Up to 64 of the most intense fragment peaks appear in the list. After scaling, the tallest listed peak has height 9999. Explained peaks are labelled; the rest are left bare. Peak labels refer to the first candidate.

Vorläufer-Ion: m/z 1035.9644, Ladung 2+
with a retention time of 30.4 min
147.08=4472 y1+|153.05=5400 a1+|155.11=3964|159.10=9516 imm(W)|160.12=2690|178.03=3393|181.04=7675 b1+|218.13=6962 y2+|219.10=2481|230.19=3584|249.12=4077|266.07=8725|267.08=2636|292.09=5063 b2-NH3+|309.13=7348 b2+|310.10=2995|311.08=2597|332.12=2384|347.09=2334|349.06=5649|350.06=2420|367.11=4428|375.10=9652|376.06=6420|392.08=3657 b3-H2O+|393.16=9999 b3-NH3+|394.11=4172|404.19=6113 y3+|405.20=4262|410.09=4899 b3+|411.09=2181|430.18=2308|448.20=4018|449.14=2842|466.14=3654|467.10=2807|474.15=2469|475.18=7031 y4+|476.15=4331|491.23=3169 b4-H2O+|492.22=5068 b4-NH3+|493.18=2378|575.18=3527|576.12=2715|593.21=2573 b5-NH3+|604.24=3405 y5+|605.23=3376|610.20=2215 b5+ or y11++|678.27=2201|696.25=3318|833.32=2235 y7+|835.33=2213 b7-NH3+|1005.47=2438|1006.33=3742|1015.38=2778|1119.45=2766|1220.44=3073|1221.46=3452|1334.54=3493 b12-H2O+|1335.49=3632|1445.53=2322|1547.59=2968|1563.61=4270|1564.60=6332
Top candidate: (carb)-HQTVTQNTNGNNDEAWAK [75%]
Observed mass: 2069.914 Da

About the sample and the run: Digestion of the proteins employed trypsin. Ion dissociation was performed by HCD. Fragments were measured at unit resolution, so match them within 0.5 m/z.